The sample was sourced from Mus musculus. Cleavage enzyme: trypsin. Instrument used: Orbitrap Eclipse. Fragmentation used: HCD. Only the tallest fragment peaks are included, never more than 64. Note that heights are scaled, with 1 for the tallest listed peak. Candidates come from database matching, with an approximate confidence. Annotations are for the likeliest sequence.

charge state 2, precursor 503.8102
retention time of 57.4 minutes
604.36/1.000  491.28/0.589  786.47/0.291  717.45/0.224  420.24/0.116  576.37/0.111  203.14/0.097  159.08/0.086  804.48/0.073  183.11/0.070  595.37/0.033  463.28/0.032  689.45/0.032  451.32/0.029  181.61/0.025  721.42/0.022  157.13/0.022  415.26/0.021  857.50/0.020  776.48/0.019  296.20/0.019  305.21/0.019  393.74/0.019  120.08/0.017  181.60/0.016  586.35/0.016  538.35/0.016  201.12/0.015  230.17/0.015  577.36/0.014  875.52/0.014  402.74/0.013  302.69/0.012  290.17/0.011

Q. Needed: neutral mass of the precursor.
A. The value is 1005.606 Da, the product of (m/z − 1.00728) and 2.

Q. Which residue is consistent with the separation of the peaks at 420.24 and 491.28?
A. Here the gap is 71.04, a match for alanine (A) with its residue mass of 71.04.

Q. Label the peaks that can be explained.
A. 203.14 = y2 +AL | 290.17 = y3 +S | 420.24 = b1 +[+304.2071]-D | 491.28 = b2 +A | 604.36 = b3 +L | 717.45 = b4 +L | 804.48 = b5 +S | 875.52 = b6 +A | 586.35 = b3-H2O | 786.47 = b5-H2O | 857.50 = b6-H2O | 463.28 = a2 | 576.37 = a3 | 689.45 = a4 | 776.48 = a5 | 159.08 = int. SA | 183.11 = int. LS-H2O | 201.12 = int. LS | 305.21 = tag ion

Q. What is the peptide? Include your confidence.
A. [+304.2071]-DALLSAL - 98%

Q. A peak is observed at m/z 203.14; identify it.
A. Ion: y2. m/z: 203.14. Corresponds to the last 2 residues (AL), charge 1+.

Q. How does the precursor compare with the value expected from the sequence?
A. That is an error of +2.7 ppm, since the calculated m/z is 503.8088.

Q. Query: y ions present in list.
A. y2 and y3.

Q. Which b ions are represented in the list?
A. b1, b2, b3, b4, b5 and b6.